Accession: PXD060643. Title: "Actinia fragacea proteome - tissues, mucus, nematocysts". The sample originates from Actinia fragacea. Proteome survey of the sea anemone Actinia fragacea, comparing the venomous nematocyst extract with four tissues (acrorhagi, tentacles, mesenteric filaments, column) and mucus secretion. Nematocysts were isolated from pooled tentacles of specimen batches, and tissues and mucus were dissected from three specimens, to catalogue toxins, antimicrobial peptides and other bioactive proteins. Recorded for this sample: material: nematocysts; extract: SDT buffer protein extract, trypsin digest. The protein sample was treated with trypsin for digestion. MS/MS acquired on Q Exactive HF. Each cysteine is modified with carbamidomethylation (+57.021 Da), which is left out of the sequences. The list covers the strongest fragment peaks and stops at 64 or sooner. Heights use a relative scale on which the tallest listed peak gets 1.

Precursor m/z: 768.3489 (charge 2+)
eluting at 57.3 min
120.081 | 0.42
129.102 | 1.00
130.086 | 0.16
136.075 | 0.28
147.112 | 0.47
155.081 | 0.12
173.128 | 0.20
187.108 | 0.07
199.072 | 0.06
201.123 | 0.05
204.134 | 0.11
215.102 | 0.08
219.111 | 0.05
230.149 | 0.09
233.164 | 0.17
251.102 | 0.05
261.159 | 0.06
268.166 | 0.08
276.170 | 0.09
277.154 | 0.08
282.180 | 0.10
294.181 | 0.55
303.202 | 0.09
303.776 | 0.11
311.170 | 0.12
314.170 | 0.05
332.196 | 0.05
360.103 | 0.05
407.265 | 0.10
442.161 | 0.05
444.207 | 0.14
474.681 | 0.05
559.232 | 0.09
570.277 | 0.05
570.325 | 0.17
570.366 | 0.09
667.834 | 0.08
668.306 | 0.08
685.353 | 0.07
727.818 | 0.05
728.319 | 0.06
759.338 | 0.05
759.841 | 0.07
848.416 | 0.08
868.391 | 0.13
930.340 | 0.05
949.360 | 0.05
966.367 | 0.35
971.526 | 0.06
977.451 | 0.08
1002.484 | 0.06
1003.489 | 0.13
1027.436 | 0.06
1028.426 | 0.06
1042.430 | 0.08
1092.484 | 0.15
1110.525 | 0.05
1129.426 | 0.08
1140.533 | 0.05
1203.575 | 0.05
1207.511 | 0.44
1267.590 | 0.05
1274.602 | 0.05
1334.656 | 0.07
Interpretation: [Acetyl]-GTKDDEYDYLFK
Conf.: 0.99
Molecular formula: C70H98N14O25 | Calculated monoisotopic mass: 1534.6828 Da | Precursor mass error: +0.3 ppm | Bond coverage: 10 of 11 | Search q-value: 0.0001 | Precursor neutral mass: 1534.683 Da | Order taken from the database: G1-T2
Annotation: 147.112: y1, 294.181: y2, 407.265: y3, 570.325: y4, 685.353: y5, 848.416: y6, 977.451: y7, 1092.484: y8, 1207.511: y9, 668.306: y10²⁺, 444.207: b4, 559.232: b5, 966.367: b8, 1129.426: b9, 129.102: y1-H2O, 130.086: y1-NH3, 276.170: y2-H2O, 277.154: y2-NH3, 311.170: b3-H2O, 474.681: b8-H2O²⁺, 759.338: p-H2O²⁺, 230.149: TK internal, 233.164: LF-CO internal, 261.159: LF internal, 360.103: DDE internal, 442.161: YDY internal, 120.081: Imm-F, 136.075: Imm-Y, 759.841: p-H2O²⁺ iso1